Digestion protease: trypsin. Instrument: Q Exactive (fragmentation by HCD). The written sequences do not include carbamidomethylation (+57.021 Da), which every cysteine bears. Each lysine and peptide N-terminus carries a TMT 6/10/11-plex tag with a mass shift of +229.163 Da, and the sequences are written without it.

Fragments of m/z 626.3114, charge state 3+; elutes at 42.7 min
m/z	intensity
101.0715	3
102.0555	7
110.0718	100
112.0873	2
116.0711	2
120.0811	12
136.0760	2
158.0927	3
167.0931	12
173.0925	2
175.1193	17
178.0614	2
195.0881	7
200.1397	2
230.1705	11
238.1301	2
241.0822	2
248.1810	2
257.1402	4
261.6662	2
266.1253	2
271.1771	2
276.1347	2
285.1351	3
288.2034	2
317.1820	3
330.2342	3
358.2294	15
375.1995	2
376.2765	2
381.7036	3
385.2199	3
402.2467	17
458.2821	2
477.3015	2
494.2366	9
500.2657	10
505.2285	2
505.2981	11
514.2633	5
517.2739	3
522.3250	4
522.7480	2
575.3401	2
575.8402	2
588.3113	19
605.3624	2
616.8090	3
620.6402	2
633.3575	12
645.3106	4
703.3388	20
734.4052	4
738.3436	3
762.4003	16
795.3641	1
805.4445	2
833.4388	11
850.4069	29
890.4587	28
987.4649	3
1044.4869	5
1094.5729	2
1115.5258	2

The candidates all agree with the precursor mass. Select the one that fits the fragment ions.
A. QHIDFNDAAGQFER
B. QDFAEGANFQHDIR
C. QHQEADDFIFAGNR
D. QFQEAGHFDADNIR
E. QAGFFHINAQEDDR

Choose D, QFQEAGHFDADNIR. b and y ions matched in the spectrum: 2 for A, 4 for B, 2 for C, 22 for D and 3 for E.

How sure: very high
Assigned peaks: Imm-H 110.07; y7 850.41; b6 890.46; y6 703.34; y5 588.31; y3 402.25; y1 175.12; b4 762.40; b1 358.23; int(GH-CO) 167.09; Imm-F 120.08; b3 633.36; b5 833.44; tag ion 230.17; b2 505.30; y8^2+ 494.24; Imm-E 102.06; int(GH) 195.09; y9 1044.49; b7^2+ 514.26; a4 734.41; int(HF-CO) 257.14; b9^2+ 645.31; a1 330.23; y1-NH3 158.09; Imm-Q 101.07; int(HF) 285.14; y8 987.46; y3-NH3 385.22; b11^2+ 738.34; y4 517.27; int(AGH) 266.13; y10 1115.53; a2 477.30; y2 288.20; a5 805.44; a3 605.36; int(FQ) 276.13; precursor-NH3^3+ 620.64; Imm-R-NH3 112.09; y2-NH3 271.18; y9^2+ 522.75; b12^2+ 795.36